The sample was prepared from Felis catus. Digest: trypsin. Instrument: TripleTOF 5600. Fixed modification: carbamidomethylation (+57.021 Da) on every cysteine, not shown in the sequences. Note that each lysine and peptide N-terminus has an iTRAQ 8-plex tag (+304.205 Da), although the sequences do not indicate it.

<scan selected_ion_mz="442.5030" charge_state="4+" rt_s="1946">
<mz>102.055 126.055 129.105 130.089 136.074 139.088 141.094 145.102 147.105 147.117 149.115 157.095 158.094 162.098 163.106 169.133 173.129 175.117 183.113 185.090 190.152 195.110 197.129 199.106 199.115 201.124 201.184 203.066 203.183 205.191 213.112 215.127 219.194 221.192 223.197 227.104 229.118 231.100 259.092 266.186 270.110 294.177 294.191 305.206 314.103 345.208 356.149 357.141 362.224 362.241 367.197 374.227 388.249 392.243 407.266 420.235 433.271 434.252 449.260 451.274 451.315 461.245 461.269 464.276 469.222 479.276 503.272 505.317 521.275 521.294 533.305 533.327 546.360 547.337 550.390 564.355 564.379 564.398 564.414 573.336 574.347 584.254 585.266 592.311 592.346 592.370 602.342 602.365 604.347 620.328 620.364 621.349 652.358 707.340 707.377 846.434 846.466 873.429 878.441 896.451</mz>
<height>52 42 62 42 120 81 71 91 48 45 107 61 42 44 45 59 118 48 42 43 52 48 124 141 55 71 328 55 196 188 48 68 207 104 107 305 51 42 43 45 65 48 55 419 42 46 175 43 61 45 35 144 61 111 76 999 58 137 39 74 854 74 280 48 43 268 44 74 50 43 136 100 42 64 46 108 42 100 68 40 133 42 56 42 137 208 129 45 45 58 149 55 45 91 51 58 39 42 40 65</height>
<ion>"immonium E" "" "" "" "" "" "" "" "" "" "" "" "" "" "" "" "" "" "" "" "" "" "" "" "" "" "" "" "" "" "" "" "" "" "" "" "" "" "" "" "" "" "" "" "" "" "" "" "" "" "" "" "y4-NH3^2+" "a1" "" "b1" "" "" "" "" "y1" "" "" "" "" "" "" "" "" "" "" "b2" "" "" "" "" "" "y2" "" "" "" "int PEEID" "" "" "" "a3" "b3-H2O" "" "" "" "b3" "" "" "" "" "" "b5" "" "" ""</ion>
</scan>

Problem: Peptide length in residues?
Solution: It contains 10 residues.

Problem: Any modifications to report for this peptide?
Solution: No, none.

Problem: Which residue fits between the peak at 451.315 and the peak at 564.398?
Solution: With a residue mass of 113.084, leucine or isoleucine (L/I) matches the gap of 113.083.

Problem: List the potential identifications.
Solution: DISPEEIDLK
Confidence: almost certain
Next best: n/a

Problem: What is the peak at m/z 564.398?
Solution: For m/z 564.398, the assignment is y2: the last 2 residues (LK), charge 1+.